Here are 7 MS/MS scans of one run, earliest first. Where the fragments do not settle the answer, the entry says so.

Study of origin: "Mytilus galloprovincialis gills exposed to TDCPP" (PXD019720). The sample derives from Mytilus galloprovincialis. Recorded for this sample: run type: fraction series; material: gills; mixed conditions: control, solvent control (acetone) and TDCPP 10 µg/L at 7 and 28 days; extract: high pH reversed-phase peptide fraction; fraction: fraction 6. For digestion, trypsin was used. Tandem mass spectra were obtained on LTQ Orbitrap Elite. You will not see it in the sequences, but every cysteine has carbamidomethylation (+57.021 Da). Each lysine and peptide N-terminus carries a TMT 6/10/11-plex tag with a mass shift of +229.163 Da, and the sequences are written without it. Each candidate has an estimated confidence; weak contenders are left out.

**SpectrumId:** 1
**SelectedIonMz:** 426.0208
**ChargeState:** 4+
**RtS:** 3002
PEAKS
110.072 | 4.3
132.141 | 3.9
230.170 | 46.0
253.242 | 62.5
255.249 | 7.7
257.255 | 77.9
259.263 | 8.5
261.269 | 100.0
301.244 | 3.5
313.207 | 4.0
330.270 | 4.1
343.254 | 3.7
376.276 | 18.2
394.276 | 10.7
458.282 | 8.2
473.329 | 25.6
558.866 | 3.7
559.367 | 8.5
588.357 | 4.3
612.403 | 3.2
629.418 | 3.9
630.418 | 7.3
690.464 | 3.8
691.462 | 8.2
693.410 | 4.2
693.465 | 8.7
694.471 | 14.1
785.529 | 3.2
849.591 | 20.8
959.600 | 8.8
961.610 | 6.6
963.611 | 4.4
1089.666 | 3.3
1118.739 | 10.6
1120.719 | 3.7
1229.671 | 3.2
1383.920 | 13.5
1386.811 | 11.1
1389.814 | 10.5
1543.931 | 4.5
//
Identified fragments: 376.276 -> y(1) +K, 473.329 -> y(2) +P, 343.254 -> b(1) +L, 458.282 -> b(2) +D, 612.403 -> y(3)-NH3, 230.170 -> tag ion
Matches: {"LDKQERPK": "90%"}
PTMs: only the fixed ones; Monoisotopic mass: 1700.0553 Da; Source protein: WD repeat and coiled-coil-containing protein (MGAL_10B092318, A0A8B6GRE2); Organism: Mytilus galloprovincialis; Precursor neutral mass: 1700.054 Da; Order taken from the database: K3-R6

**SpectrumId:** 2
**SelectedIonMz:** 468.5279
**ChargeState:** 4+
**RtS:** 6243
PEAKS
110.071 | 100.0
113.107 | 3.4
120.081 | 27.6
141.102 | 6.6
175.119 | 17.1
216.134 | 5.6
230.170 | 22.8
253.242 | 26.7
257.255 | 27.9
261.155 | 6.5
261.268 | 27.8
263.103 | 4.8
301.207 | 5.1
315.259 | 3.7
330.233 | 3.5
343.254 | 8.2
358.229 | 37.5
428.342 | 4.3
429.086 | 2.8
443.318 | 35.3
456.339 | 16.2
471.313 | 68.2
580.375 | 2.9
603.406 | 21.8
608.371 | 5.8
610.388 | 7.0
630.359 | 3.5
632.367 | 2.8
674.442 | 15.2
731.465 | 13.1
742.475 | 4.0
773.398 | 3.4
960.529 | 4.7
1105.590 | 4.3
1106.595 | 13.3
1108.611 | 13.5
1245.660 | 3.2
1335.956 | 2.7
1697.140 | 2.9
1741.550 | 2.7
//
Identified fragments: 175.119 -> y(1) +R, 632.367 -> y(8)(2+), 301.207 -> b(1) +A, 358.229 -> b(2) +G, 471.313 -> b(3) +L, 608.371 -> b(4) +H, 742.475 -> y(4)-NH3, 330.233 -> a(2), 443.318 -> a(3), 580.375 -> a(4), 263.103 -> internal FD, 110.071 -> immonium H, 120.081 -> immonium F, 230.170 -> tag ion
Matches: {"AGLHFDEINKIR": "80%", "anything else": "20%"}
Precursor neutral mass: 1870.082 Da

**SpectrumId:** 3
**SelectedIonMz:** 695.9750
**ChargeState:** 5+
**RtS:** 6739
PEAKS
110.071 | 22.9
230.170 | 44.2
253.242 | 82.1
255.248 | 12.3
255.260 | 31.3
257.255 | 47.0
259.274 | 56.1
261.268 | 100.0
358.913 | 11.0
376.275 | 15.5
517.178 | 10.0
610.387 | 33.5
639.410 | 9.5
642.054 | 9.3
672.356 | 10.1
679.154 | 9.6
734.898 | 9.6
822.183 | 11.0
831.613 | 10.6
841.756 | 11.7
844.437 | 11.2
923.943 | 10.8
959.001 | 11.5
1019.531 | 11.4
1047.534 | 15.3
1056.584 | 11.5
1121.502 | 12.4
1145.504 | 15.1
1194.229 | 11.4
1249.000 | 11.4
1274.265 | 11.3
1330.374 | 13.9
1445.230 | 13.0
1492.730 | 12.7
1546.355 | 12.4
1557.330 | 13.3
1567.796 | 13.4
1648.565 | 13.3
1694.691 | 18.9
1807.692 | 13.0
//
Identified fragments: none
Matches: no peptide assigned
Precursor neutral mass: 3474.839 Da

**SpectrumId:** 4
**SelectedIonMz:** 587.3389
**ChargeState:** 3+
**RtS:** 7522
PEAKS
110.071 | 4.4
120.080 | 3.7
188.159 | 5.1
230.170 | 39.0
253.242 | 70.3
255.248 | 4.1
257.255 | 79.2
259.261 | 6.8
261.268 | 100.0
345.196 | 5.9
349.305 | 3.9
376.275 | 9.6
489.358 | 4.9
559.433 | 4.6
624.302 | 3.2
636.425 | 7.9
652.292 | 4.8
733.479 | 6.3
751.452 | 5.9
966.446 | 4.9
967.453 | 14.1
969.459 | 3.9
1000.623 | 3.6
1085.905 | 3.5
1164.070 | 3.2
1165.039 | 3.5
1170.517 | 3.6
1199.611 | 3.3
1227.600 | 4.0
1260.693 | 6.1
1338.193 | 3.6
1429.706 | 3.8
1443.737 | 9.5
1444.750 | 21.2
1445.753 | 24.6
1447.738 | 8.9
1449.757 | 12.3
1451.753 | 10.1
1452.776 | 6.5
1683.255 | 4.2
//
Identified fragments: 376.275 -> y(1) +K, 489.358 -> y(2) +L, 636.425 -> y(3) +F, 751.452 -> y(4) +D, 345.196 -> b(1) +D, 652.292 -> b(3) +FC, 624.302 -> a(3), 120.080 -> immonium F, 230.170 -> tag ion
Matches: {"DFCKDFLK": "90%"}
PTMs: only the fixed ones; Monoisotopic mass: 1758.9947 Da; Source protein: Collagen, type VI, alpha (MGAL_10B022863, A0A8B6H779); Organism: Mytilus galloprovincialis; Precursor neutral mass: 1758.995 Da; Order taken from the database: F2-C3

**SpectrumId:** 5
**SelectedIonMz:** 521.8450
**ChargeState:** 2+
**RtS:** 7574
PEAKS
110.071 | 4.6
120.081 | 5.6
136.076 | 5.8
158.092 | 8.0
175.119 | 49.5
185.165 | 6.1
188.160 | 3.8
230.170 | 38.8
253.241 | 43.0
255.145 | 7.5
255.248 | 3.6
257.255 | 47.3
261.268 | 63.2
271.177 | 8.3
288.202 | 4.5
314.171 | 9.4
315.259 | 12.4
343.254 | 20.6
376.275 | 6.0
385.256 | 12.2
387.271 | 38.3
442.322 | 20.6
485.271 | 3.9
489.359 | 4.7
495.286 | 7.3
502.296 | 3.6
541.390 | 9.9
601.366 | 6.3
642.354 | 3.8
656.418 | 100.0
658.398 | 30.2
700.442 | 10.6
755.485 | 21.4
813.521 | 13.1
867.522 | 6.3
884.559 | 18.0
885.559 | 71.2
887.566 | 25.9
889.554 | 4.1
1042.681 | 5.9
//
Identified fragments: 175.119 -> y(1) +R, 288.202 -> y(2) +I, 387.271 -> y(3) +V, 502.296 -> y(4) +D, 601.366 -> y(5) +V, 343.254 -> b(1) +L, 442.322 -> b(2) +V, 541.390 -> b(3) +V, 656.418 -> b(4) +D, 755.485 -> b(5) +V, 158.092 -> y(1)-NH3, 271.177 -> y(2)-NH3, 485.271 -> y(4)-NH3, 315.259 -> a(1), 1042.681 -> precursor, 314.171 -> internal VVD, 230.170 -> tag ion
Matches: {"LVVDVIR": "90%"}
PTMs: only the fixed ones; Monoisotopic mass: 1041.6749 Da; Source protein: Structural maintenance of chromosomes protein (MGAL_10B028162, A0A8B6FDQ4); Organism: Mytilus galloprovincialis; Precursor neutral mass: 1041.675 Da; Order taken from the database: none

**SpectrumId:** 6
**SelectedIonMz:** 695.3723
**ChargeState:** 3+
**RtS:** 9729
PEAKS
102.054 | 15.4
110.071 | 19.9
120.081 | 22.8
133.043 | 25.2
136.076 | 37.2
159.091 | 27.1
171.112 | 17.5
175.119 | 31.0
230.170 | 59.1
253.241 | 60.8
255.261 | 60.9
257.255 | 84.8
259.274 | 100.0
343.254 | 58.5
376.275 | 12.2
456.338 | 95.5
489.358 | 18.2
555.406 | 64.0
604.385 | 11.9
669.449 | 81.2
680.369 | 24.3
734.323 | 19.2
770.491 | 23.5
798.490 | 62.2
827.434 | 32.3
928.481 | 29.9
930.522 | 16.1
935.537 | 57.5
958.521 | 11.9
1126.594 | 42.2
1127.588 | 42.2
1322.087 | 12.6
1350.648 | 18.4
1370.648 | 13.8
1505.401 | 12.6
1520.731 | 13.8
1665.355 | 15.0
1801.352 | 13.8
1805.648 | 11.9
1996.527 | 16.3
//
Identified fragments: 175.119 -> y(1) +R, 680.369 -> y(5), 827.434 -> y(6) +F, 928.481 -> y(7) +T, 1126.594 -> y(9) +PT, 343.254 -> b(1) +L, 456.338 -> b(2) +L, 555.406 -> b(3) +V, 669.449 -> b(4) +N, 798.490 -> b(5) +E, 958.521 -> b(6) +C, 770.491 -> a(5), 930.522 -> a(6), 102.054 -> immonium E, 120.081 -> immonium F, 133.043 -> immonium C(cam), 136.076 -> immonium Y, 230.170 -> tag ion, 1127.588 -> y(9) 13C
Matches: {"LLVNECPTTFYQTIR": "99%"}
PTMs: only the fixed ones; Monoisotopic mass: 2083.0975 Da; Precursor neutral mass: 2083.095 Da; Order taken from the database: P7-T8, Y11-I14

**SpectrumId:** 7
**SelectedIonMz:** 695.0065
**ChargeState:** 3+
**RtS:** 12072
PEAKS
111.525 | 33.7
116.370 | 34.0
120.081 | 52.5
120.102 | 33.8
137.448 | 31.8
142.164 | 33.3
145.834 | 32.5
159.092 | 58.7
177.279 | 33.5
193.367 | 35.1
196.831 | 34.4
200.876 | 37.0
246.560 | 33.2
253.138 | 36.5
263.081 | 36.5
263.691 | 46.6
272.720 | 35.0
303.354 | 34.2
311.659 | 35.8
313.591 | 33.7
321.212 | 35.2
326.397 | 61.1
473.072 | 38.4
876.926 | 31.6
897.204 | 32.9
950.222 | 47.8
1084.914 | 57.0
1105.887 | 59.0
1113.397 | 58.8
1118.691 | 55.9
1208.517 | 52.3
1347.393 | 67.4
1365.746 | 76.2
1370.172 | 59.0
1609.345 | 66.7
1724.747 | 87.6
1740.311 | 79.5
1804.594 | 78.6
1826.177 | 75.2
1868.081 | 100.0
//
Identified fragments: none
Matches: no confident match
Precursor neutral mass: 2081.998 Da